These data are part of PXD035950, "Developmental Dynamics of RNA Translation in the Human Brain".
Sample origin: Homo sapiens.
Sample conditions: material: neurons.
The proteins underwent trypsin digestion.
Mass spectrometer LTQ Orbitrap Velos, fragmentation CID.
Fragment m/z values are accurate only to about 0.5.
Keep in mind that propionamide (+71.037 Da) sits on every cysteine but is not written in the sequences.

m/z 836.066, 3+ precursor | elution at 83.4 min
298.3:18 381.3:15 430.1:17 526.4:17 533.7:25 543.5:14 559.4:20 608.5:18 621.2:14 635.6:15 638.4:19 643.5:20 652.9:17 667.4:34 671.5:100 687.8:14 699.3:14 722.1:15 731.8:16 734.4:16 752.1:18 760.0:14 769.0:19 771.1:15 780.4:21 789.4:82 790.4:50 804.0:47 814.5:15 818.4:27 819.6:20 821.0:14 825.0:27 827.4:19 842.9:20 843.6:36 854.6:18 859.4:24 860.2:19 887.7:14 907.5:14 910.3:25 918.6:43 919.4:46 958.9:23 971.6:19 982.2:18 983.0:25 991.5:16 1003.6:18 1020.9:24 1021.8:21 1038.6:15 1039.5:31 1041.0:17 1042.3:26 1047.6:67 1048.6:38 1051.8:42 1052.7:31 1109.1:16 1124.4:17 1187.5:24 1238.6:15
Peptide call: LLDSLEPPGEPGPSTNIPENDTVD
ID confidence: 60%
Marked peaks: 671.5 b6 | 789.4 y7 | 790.4 y7+i | 1051.8 b10 | 1052.7 b10+i